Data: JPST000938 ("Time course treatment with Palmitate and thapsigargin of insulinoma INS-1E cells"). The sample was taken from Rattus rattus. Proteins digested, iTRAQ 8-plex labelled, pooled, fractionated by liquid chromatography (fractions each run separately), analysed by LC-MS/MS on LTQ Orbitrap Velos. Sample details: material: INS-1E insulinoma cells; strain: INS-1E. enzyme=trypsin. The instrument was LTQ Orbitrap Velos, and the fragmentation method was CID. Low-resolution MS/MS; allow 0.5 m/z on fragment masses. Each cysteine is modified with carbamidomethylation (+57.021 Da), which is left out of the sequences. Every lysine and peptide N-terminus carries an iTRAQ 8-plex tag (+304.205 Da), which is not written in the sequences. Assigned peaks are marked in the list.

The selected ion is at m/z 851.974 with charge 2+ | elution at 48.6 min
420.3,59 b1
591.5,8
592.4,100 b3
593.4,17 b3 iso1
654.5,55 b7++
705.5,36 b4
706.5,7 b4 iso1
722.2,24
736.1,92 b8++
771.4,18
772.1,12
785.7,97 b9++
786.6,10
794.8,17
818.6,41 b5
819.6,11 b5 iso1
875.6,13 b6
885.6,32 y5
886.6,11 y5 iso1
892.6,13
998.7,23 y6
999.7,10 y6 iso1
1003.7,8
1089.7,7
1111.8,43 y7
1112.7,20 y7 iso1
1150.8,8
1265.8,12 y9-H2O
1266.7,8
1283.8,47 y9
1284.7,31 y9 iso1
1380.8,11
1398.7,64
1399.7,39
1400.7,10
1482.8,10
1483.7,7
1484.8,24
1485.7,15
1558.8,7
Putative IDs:
  DGDILGKYVD [confident]
Chemical formula: C62[13C]14H123N17[15N]2O24; Monoisotopic mass: 1701.9399 Da; Share of listed intensity explained: 70%; Source protein: 10 kDa heat shock protein, mitochondrial (Hspe1, P26772); Location: 93-102